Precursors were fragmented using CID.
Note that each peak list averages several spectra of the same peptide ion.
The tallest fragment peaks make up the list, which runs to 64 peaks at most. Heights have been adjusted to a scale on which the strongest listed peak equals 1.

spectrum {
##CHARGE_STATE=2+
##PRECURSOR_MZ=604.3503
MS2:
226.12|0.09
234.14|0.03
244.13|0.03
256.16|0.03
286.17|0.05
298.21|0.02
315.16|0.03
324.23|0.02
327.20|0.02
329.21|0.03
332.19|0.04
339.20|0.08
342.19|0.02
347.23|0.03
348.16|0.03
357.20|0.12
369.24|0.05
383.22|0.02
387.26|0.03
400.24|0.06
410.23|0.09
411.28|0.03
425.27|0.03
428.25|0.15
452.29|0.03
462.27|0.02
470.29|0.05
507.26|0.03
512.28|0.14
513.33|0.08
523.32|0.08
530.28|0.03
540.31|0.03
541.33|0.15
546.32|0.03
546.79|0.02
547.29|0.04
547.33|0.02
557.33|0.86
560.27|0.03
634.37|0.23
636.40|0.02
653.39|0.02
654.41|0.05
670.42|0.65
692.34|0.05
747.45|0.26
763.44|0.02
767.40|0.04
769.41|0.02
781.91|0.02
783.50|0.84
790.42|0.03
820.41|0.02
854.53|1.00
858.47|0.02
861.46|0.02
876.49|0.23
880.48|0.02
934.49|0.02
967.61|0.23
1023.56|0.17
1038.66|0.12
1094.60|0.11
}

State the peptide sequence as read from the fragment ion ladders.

Given a precursor m/z of 604.3503 and a charge of 2+, the neutral mass equals 1206.686 Da.

Take water plus a proton (19.018) as the start and read the y series from the C-terminus:
y2 234.14: +215.12 = maybe K + S; order not shown
y3 347.23: +113.09 = L/I
y5 547.33: +200.10 = maybe L/I + S, or T + V; order not shown
y6 634.37: +87.04 = S
y7 747.45: +113.08 = L/I
y8 876.49: +129.04 = E
y9 1023.56: +147.07 = F
y10 1094.60: +71.04 = A
From: last y ion; to: whole peptide (MH+); difference: 113.09 = L/I

b series from the N-terminal end, starting value H+ (1.007):
b 332.19: +331.18 = an unassigned stretch
b 861.46: +529.27 = an unassigned stretch
Remainder from the last b ion to MH+ minus water: 328.22 = an unassigned stretch

From these steps alone: LAFELS[200.10]L[215.12]. Each L may be isoleucine.

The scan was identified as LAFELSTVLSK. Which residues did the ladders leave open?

TV weighs 200.116, for the gap of 200.10.
SK weighs 215.127, for the gap of 215.12.
The whole peptide comes to 1206.686 Da, against 1206.686 measured.

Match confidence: 99%
Annotation: 234.14 is y2 | 329.21 is y3-H2O | 332.19 is b3 | 347.23 is y3 | 512.28 is y9++ | 547.33 is y5 | 634.37 is y6 | 747.45 is y7 | 858.47 is y8-H2O | 861.46 is b8 | 876.49 is y8 | 1023.56 is y9 | 1094.60 is y10